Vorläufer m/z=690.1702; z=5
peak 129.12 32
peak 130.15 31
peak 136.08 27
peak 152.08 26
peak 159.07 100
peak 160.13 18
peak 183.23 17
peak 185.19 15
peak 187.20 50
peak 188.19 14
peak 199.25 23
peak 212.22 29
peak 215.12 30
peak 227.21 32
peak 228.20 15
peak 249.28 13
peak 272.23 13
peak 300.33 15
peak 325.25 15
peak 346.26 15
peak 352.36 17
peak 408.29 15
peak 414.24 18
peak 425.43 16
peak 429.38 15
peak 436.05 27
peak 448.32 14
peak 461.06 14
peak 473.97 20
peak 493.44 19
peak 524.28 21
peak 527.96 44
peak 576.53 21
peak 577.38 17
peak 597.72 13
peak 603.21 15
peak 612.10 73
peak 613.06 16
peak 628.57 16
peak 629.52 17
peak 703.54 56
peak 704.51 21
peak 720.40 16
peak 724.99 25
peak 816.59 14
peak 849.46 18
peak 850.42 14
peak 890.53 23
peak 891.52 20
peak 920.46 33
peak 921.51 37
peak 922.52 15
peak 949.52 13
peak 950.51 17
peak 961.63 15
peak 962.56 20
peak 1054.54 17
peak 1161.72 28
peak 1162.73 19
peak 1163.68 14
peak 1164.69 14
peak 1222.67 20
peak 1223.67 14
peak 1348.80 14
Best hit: YLHTLHTMGPAPEPNLTILWSEELPIAFKK
Posterior probability: 90%
Not ruled out: none found
Mods: none; Calculated monoisotopic mass: 3445.8108 Da; Measured neutral mass: 3445.815 Da; Order not fixed by the main ion series: Y1-H3, T4-G9, P12-E13, P14-W20, S21-E23, P25-I26, A27-K30
Annotated peaks: y4 at 493.44, y6 at 703.54, y6²⁺ at 352.36, y7 at 816.59, y10 at 1161.72, b3 at 414.24, b9 at 1054.54, b9²⁺ at 527.96, b10²⁺ at 576.53, b11 at 1222.67, b11²⁺ at 612.10, b13²⁺ at 724.99, y1-H2O at 129.12, a2 or b4-H2O²⁺ at 249.28, Imm-Y at 136.08, Imm-W at 159.07, y6 iso1 at 704.51, y10 iso1 at 1162.73, b11 iso1 at 1223.67

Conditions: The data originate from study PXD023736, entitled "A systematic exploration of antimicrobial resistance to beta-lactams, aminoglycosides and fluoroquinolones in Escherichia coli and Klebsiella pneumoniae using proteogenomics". Sample from Escherichia coli. Recorded for this sample: material: cell pellet; medium: Mueller-Hinton II broth; time: overnight culture. Proteolysis was carried out with trypsin. Tandem mass spectra were obtained on Orbitrap Fusion Lumos by means of HCD fragmentation. MS2 resolution: low (0.5 m/z tolerance).